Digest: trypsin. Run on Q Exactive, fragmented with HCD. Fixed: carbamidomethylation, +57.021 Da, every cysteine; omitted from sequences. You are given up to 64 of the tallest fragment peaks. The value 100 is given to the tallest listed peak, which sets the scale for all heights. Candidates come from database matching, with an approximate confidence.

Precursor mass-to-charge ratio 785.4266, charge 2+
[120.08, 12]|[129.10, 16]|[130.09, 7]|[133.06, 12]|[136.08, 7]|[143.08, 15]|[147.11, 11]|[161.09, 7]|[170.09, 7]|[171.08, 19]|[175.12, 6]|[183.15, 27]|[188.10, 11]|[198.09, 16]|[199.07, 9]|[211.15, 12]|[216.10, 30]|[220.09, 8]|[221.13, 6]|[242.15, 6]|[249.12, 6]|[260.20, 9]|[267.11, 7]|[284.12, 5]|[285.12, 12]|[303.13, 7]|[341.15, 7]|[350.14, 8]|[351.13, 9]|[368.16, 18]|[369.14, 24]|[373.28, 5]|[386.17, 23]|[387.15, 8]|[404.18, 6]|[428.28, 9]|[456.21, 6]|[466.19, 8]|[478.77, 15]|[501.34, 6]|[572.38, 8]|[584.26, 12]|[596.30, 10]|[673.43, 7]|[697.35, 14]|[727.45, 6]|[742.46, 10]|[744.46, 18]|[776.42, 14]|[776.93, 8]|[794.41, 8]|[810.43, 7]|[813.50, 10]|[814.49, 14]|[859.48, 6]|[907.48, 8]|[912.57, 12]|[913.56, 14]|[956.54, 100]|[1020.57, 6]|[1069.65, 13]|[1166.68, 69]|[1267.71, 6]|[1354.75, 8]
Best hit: QSSTPLPDATAQLLK (99%)
Modifications: none | Molecular formula: C68H116N18O24 | Precursor error: -1.5 ppm | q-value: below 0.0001 | Measured neutral mass: 1568.839 Da
Fragment annotation:
ion	m/z
y1	147.11
y2	260.20
y3	373.28
y4	501.34
y5	572.38
y6	673.43
y7	744.46
y8	859.48
y9	956.54
y9^2	478.77
y11	1166.68
y13	1354.75
b2	216.10
b3	303.13
b4	404.18
y1-H2O	129.10
y1-NH3	130.09
b2-H2O	198.09
b2-NH3	199.07
b3-H2O	285.12
b4-H2O	386.17
b4-NH3	387.15
b6-H2O	596.30
a2	188.10
parent-H2O^2	776.42
int. PL-CO	183.15
int. PL	211.15
int. QL	242.15
int. PDA	284.12
int. PDATA	456.21
int. PDATAQ	584.26